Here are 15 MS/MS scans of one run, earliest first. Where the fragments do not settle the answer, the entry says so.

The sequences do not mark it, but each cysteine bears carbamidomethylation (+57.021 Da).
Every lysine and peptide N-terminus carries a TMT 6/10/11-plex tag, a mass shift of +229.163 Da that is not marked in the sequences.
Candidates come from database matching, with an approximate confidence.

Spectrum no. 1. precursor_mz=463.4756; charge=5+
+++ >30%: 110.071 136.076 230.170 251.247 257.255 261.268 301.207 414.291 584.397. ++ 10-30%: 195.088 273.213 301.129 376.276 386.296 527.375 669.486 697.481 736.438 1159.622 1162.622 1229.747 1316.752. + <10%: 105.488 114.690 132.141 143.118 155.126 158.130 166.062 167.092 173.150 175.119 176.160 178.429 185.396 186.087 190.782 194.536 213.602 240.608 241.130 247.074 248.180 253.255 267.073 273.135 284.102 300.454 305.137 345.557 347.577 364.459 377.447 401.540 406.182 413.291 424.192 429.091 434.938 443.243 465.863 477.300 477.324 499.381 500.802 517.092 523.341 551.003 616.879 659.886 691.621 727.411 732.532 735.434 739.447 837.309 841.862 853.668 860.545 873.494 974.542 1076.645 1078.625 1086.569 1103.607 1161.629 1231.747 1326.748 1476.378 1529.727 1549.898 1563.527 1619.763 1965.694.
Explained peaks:
110.071 immonium H
136.076 immonium Y
167.092 int. HG-CO
186.087 int. GQ
195.088 int. HG
230.170 cleaved tag
273.135 int. YH-CO
273.213 a1+
301.129 int. YH
301.207 b1+
376.276 y1+
386.296 a2+
414.291 b2+
424.192 int. HGQT
499.381 a3+
527.375 b3+
584.397 b4+
669.486 a5+
697.481 b5+
727.411 y8++
860.545 b6+
1316.752 y7+
Match: ALIGLYHGQTHCKK - almost certain
Modified residues: only the fixed ones | Chemical formula: C96[13C]12H176N25[15N]3O25S | Cleavages seen: 8 of 13 | Protein match: Trifunctional enzyme subunit alpha, mitochondrial (MGAL_10B033388, A0A8B6CMG1) | Protein's organism: Mytilus galloprovincialis | Measured neutral mass: 2312.342 Da

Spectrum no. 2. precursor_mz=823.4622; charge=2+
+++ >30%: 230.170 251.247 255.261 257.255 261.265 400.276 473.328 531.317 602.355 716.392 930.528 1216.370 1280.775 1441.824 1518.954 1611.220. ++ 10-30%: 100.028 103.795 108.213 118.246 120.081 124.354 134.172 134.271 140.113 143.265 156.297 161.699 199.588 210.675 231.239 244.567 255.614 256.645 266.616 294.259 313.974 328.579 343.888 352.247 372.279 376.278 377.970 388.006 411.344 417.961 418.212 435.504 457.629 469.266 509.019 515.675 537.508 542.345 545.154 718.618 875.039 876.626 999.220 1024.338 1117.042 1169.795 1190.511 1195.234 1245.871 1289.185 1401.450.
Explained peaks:
230.170 cleaved tag
372.279 a2+
376.278 y1+
400.276 b2+
473.328 y2+
531.317 b3+
542.345 y3-H2O+
602.355 b4+
716.392 b5+
930.528 y6+
Match: GIMANPICSPK - about even; else GLMANPICSPK - about even
Mass alone cannot separate the I and L versions.
Measured neutral mass: 1644.910 Da

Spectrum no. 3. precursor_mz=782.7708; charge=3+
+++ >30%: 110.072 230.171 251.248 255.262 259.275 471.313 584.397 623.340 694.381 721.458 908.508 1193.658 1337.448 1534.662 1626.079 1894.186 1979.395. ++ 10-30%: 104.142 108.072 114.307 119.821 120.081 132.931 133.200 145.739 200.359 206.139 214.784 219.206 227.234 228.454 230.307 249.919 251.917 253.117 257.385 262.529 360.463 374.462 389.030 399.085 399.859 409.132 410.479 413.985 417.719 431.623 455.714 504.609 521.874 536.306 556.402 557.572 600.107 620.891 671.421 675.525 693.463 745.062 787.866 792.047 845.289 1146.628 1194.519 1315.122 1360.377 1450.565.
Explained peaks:
110.072 immonium H
120.081 immonium F
230.171 cleaved tag
471.313 b2+
536.306 y2+
556.402 a3+
584.397 b3+
623.340 y3+
693.463 a4+
694.381 y4+
721.458 b4+
908.508 y6+
Match: IQLHQTNQFVTLASCK - highly likely
Modified residues: only the fixed ones | Chemical formula: C98[13C]8H174N26[15N]2O29S | Cleavages seen: 7 of 15 | Protein match: Uncharacterized protein (MGAL_10B025606, A0A8B6HJK9) | Protein's organism: Mytilus galloprovincialis | Measured neutral mass: 2345.291 Da

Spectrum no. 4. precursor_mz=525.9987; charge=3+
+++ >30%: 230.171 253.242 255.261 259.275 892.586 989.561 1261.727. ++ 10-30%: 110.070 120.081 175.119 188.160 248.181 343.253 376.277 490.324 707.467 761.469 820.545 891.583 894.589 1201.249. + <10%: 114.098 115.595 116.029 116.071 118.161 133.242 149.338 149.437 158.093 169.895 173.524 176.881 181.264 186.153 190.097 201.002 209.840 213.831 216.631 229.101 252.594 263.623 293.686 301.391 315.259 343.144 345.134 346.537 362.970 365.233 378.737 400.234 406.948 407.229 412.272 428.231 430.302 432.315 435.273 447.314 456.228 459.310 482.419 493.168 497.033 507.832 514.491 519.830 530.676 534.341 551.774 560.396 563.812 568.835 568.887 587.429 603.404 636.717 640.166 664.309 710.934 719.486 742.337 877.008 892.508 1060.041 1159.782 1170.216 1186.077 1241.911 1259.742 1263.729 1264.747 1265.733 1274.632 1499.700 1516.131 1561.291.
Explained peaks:
120.081 immonium F
158.093 y1-NH3+
175.119 y1+
230.171 cleaved tag
435.273 y3+
534.341 y4+
587.429 b1+
761.469 y6+
892.508 y7+
989.561 y8+
Match: KPMNLVLFR - almost certain
Modified residues: only the fixed ones | Chemical formula: C68[13C]8H128N16[15N]2O15S | Cleavages seen: 6 of 8 | Protein match: Dynein heavy chain, axonemal (MGAL_10B002920, A0A8B6BVQ6) | Protein's organism: Mytilus galloprovincialis | Measured neutral mass: 1574.974 Da

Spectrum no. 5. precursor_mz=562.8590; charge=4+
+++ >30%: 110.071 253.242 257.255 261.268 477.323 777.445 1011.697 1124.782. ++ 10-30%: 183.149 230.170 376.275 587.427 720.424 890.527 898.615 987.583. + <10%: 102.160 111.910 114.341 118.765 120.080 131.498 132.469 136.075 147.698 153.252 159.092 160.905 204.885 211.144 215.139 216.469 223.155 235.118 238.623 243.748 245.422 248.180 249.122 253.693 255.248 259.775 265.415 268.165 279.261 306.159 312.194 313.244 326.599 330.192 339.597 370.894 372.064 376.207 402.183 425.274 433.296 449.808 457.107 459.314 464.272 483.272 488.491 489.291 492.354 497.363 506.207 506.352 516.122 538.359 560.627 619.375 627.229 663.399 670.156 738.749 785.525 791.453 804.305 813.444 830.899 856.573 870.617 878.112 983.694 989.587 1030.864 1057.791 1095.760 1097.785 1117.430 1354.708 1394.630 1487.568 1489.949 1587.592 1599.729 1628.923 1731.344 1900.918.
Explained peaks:
110.071 immonium H
159.092 immonium W
183.149 int. PL-CO
211.144 int. PL
215.139 int. TL
230.170 cleaved tag
235.118 int. HP
268.165 int. PLG
312.194 int. PTL
376.275 y1+
425.274 int. PTLL
449.808 b4++
459.314 y2-H2O+
477.323 y2+
506.352 b5++
538.359 int. PTLLL
587.427 b1+
663.399 y3+
720.424 y4+
777.445 y5+
785.525 b3+
870.617 a4+
890.527 y6+
898.615 b4+
987.583 y7+
1011.697 b5+
1124.782 b6+
Match: KPTLLLHPLGGWTK - almost certain
Modified residues: only the fixed ones | Chemical formula: C99[13C]12H181N22[15N]3O23 | Cleavages seen: 12 of 13 | Measured neutral mass: 2247.407 Da

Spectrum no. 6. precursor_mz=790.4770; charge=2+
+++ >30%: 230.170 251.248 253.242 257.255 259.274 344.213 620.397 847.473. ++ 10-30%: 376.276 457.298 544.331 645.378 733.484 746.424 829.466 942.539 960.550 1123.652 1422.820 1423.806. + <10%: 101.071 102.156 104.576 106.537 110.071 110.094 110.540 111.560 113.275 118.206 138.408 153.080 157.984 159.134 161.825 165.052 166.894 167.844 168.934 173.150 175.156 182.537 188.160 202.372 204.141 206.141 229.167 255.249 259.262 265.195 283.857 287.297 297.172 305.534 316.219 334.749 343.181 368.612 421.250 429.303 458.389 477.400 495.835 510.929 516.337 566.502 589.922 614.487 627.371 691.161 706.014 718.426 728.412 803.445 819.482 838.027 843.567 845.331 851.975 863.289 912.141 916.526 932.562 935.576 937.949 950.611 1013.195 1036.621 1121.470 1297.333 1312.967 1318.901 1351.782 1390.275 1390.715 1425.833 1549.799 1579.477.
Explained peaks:
230.170 cleaved tag
316.219 a1+
344.213 b1+
376.276 y1+
429.303 a2+
457.298 b2+
516.337 a3+
544.331 b3+
620.397 y3+
627.371 b4-H2O+
645.378 b4+
718.426 a5+
728.412 b5-H2O+
733.484 y4+
746.424 b5+
819.482 a6+
829.466 b6-H2O+
847.473 b6+
932.562 a7+
935.576 y6+
942.539 b7-H2O+
960.550 b7+
1036.621 y7+
1123.652 y8+
Match: NLSTTTLPFK - almost certain
Modified residues: only the fixed ones | Chemical formula: C67[13C]8H124N14[15N]2O20 | Cleavages seen: 8 of 9 | Protein match: Cilia- and flagella-associated protein 77 (MGAL_10B044027, A0A8B6F8W6) | Protein's organism: Mytilus galloprovincialis | Measured neutral mass: 1578.939 Da

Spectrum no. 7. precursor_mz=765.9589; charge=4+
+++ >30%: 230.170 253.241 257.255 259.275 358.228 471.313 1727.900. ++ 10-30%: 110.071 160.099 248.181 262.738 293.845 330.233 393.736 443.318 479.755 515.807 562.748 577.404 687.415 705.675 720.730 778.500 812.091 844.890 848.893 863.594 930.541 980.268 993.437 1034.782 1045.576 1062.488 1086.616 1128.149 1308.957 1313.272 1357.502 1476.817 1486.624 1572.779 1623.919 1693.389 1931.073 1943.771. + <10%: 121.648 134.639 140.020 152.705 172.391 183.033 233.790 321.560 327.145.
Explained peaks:
230.170 cleaved tag
330.233 a1+
358.228 b1+
443.318 a2+
471.313 b2+
778.500 b5+
863.594 int. PPIVVK
930.541 y6+
1045.576 y7+
1727.900 y13+
Match: QLPPIVVKPQGPFRDPTEVQK - highly likely
Modified residues: only the fixed ones | Chemical formula: C133[13C]12H237N32[15N]3O36 | Cleavages seen: 6 of 20 | Protein match: Spermatogenesis-associated protein 17 (MGAL_10B013482, A0A8B6H2Z9) | Protein's organism: Mytilus galloprovincialis | Measured neutral mass: 3059.806 Da

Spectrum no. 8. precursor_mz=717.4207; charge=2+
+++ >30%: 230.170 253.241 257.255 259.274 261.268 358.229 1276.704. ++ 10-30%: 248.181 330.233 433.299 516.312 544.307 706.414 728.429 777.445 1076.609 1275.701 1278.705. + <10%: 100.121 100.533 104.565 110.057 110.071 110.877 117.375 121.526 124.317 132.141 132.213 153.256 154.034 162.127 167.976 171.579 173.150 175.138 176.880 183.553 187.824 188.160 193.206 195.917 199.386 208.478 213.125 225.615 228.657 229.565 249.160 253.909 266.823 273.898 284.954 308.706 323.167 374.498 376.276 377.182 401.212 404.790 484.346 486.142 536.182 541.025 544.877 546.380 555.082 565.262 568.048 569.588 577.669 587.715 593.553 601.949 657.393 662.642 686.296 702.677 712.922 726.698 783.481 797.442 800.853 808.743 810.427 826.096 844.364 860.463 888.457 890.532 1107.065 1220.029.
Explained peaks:
230.170 cleaved tag
330.233 a1+
358.229 b1+
376.276 y1+
433.299 y2+
516.312 a2+
544.307 b2+
546.380 y3+
657.393 b3+
706.414 y4+
728.429 b4+
777.445 y5+
860.463 a5+
888.457 b5+
890.532 y6+
1076.609 y7+
Match: QWIACLGK - almost certain
Modified residues: only the fixed ones | Chemical formula: C60[13C]8H110N14[15N]2O15S | Cleavages seen: 7 of 7 | Measured neutral mass: 1432.827 Da

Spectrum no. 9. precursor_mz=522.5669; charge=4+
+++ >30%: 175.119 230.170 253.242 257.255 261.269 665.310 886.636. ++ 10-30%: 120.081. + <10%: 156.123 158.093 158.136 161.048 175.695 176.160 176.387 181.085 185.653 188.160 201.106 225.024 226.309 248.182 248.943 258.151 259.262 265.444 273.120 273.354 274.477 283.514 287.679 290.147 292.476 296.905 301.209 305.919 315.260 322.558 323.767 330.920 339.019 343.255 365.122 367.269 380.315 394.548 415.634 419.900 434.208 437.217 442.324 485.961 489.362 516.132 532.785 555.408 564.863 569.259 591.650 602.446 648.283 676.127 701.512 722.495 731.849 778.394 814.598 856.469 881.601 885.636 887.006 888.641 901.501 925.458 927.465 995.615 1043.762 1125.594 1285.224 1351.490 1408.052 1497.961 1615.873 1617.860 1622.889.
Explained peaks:
120.081 immonium F
158.093 y1-NH3+
175.119 y1+
230.170 cleaved tag
273.120 y2-NH3+
290.147 y2+
301.209 b1+
437.217 y3+
648.283 y5-NH3+
665.310 y5+
778.394 y6+
925.458 y7+
Match: AFKKFIPMFDR - almost certain
Modified residues: only the fixed ones | Chemical formula: C92[13C]12H162N19[15N]3O20S | Cleavages seen: 7 of 10 | Protein match: 10 kDa heat shock protein, mitochondrial (MGAL_10B046844, A0A8B6GRZ3) | Protein's organism: Mytilus galloprovincialis | Measured neutral mass: 2086.238 Da

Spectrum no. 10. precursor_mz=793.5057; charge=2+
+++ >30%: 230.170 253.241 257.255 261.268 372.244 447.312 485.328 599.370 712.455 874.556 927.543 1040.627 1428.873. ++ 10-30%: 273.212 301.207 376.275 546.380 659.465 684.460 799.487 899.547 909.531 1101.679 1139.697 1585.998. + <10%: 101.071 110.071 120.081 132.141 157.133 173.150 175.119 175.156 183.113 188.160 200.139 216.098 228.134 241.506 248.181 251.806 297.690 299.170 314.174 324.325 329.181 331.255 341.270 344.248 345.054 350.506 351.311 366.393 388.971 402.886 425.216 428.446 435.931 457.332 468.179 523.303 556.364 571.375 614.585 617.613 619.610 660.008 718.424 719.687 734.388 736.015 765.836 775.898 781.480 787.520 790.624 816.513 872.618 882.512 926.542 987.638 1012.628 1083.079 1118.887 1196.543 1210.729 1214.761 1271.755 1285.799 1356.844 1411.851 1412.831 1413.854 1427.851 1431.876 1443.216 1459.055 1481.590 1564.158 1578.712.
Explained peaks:
101.071 immonium Q
200.139 int. LN-CO
216.098 int. SQ
228.134 int. LN
230.170 cleaved tag
273.212 a1+
299.170 int. ALN
301.207 b1+
329.181 int. ISQ
344.248 a2+
372.244 b2+
376.275 y1+
447.312 y2+
457.332 a3+
485.328 b3+
546.380 y3+
571.375 a4+
599.370 b4+
659.465 y4+
684.460 a5+
712.455 b5+
781.480 b6-H2O+
787.520 y5+
799.487 b6+
874.556 y6+
899.547 a7+
909.531 b7-H2O+
927.543 b7+
987.638 y7+
1012.628 a8+
1040.627 b8+
1101.679 y8+
1139.697 b9+
1210.729 b10+
1214.761 y9+
1285.799 y10+
1585.998 precursor+
Match: AALNISQIVAK - almost certain
Modified residues: only the fixed ones | Chemical formula: C66[13C]8H130N16[15N]2O19 | Cleavages seen: 10 of 10 | Measured neutral mass: 1584.997 Da

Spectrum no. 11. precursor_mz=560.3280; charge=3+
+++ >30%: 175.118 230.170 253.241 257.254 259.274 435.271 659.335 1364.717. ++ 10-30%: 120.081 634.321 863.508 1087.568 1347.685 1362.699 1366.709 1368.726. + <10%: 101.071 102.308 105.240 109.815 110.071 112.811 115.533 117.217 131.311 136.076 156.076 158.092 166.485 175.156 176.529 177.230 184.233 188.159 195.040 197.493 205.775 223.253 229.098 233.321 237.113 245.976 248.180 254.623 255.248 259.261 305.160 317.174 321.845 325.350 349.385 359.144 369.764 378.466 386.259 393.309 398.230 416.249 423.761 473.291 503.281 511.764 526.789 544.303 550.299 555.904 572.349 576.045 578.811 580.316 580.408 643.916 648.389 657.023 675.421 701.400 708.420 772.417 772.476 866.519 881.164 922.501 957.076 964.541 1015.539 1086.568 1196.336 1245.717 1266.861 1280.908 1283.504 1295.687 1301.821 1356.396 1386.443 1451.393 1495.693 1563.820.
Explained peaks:
101.071 immonium Q
120.081 immonium F
158.092 y1-NH3+
175.118 y1+
230.170 cleaved tag
305.160 y2-NH3+
416.249 b1+
435.271 y3+
544.303 b2+
550.299 y4+
659.335 b3+
772.417 b4+
1245.717 y8-H2O+
Match: WQDIKDIFR - almost certain
Modified residues: only the fixed ones | Chemical formula: C73[13C]8H125N17[15N]2O19 | Cleavages seen: 7 of 8 | Protein match: RRM domain-containing protein (MGAL_10B088761, A0A8B6H7K9) | Protein's organism: Mytilus galloprovincialis | Measured neutral mass: 1677.962 Da

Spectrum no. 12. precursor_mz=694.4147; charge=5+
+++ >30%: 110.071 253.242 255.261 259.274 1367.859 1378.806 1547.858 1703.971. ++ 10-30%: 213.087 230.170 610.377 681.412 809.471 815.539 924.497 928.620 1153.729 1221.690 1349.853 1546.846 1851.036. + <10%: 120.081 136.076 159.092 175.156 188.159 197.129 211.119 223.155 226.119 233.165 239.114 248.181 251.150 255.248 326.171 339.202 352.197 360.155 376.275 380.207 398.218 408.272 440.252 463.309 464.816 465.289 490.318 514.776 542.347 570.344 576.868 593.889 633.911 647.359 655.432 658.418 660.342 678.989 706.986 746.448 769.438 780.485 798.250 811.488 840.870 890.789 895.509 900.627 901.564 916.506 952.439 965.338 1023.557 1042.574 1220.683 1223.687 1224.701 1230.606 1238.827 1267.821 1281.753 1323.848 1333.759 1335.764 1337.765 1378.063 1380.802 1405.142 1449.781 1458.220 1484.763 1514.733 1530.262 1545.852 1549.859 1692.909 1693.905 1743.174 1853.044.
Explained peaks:
110.071 immonium H
120.081 immonium F
211.119 int. TH-CO
213.087 int. PD
223.155 y2-H2O++
226.119 int. PQ
230.170 cleaved tag
239.114 int. TH
251.150 int. HL
326.171 int. DLP
339.202 int. LPQ
352.197 int. LTH
360.155 int. FPD
376.275 y1+
398.218 int. HLF
408.272 b3++
440.252 int. PQLT
463.309 y2+
464.816 b4++
570.344 int. PKD
610.377 y3+
633.911 b7++
681.412 y4+
746.448 y9++
769.438 int. PKDQA
780.485 int. PDIPK
809.471 y5+
815.539 b3+
895.509 int. PDIPKD
900.627 a4+
916.506 int. PKDQAF
924.497 y6+
928.620 b4+
1042.574 y14-NH3++
1153.729 b6+
1281.753 y7+
1349.853 b8-H2O+
1367.859 b8+
1378.806 y8+
1703.971 y11+
1851.036 y12+
Match: IKDLPQLTHLFPDIPKDQAFSK - almost certain
Modified residues: only the fixed ones | Chemical formula: C151[13C]16H267N33[15N]4O41 | Cleavages seen: 16 of 21 | Protein match: Signal transducer and activator of transcription 5B (MGAL_10B093535, A0A8B6BH13) | Protein's organism: Mytilus galloprovincialis | Measured neutral mass: 3467.037 Da

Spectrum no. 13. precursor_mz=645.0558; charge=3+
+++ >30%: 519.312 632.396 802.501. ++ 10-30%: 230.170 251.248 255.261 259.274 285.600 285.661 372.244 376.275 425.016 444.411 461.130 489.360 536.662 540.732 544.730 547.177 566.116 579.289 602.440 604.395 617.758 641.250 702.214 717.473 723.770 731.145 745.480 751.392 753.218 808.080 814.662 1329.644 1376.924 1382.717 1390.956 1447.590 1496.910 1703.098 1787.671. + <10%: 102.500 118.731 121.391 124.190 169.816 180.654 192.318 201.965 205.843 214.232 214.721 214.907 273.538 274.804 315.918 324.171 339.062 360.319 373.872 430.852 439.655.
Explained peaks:
230.170 cleaved tag
372.244 b2+
376.275 y1+
489.360 y2+
519.312 b3+
602.440 y3+
632.396 b4+
717.473 y4+
745.480 b5+
802.501 b6+
Match: AAFLLGVNSNDLLK - almost certain
Modified residues: only the fixed ones | Chemical formula: C83[13C]8H151N19[15N]2O24 | Cleavages seen: 9 of 13 | Measured neutral mass: 1932.146 Da

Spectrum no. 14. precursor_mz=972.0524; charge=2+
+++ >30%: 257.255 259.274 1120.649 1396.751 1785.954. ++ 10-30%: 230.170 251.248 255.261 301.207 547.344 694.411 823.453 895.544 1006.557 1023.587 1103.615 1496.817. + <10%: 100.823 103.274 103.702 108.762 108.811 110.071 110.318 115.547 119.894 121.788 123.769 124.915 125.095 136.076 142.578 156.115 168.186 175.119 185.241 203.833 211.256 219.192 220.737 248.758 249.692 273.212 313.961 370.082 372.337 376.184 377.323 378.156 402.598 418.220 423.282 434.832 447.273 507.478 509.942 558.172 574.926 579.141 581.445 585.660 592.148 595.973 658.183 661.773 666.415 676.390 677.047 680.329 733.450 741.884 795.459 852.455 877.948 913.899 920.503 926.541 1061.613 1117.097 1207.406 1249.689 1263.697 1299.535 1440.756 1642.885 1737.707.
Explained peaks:
175.119 y1+
230.170 cleaved tag
273.212 a1+
301.207 b1+
376.184 int. VFE
547.344 b3+
666.415 a4+
694.411 b4+
795.459 a5+
823.453 b5+
920.503 b6+
926.541 y9+
1006.557 y10-NH3+
1023.587 y10+
1103.615 y11-NH3+
1120.649 y11+
1249.689 y12+
1396.751 y13+
1642.885 y15+
Match: AFVFEPPPGVSANLLR - highly likely
Modified residues: only the fixed ones | Chemical formula: C89[13C]4H144N21[15N]O23 | Cleavages seen: 7 of 15 | Protein match: Dynein heavy chain 1, cytosolic (MGAL_10B028898, A0A8B6BRE7) | Protein's organism: Mytilus galloprovincialis | Measured neutral mass: 1942.090 Da

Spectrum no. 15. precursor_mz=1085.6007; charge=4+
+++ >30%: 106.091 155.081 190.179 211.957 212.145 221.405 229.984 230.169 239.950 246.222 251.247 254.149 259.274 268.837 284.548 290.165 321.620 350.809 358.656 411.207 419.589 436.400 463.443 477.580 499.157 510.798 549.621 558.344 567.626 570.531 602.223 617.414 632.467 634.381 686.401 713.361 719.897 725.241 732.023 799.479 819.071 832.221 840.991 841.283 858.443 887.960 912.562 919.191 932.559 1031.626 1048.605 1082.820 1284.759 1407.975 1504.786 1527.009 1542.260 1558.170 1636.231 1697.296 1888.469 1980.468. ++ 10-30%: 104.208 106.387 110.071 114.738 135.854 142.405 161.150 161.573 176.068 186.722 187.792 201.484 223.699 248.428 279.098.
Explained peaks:
110.071 immonium H
230.169 cleaved tag
558.344 b3+
617.414 y3+
634.381 y10-NH3++
686.401 b4+
799.479 b5+
912.562 b6+
932.559 y6+
1031.626 y7+
1284.759 y10+
Match: SQLQILNDQQQNLFHVLALHTEPGTPGVVDSLQLK - about even
Measured neutral mass: 4338.374 Da

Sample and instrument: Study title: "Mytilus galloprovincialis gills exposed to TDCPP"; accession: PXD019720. Source organism: Mytilus galloprovincialis. Sample details: run type: fraction series; material: gills; mixed conditions: control, solvent control (acetone) and TDCPP 10 µg/L at 7 and 28 days; extract: high pH reversed-phase peptide fraction; fraction: fraction 8. Protein digestion was performed with trypsin. The spectra were recorded on LTQ Orbitrap Elite.